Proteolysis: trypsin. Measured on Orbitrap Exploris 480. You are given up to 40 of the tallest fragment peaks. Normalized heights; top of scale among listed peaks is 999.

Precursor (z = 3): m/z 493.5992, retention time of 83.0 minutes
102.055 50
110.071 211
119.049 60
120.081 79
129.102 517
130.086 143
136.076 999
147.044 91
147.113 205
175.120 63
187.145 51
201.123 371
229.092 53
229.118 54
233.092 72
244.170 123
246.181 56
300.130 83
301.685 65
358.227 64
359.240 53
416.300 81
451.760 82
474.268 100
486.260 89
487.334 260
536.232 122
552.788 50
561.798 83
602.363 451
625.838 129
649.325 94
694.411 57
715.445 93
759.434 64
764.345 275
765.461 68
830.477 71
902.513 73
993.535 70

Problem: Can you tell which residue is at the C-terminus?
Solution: K, that is, lysine.

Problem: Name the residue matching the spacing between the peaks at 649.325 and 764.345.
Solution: It works out to 115.020, which fits aspartate (D) (residue mass 115.027).

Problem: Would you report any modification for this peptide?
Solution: No reportable modification.

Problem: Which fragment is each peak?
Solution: y(1) = 147.113, y(3) = 416.300, y(4) = 487.334, y(4)++ = 244.170, y(5) = 602.363, y(5)++ = 301.685, y(6) = 715.445, y(6)++ = 358.227, y(7) = 830.477, y(8) = 993.535, y(9)++ = 561.798, y(10)++ = 625.838, b(2) = 229.118, b(4) = 486.260, b(5) = 649.325, b(6) = 764.345, y(1)-H2O = 129.102, y(1)-NH3 = 130.086, y(9)-H2O++ = 552.788, a(2) = 201.123, internal KEYD = 536.232, immonium E = 102.055, immonium Y = 136.076

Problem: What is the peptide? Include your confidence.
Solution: DIKEYDIDALRK
Est. probability: 99%

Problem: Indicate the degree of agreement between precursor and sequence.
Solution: The mass error is -1.3 ppm, as the calculated m/z is 493.5998.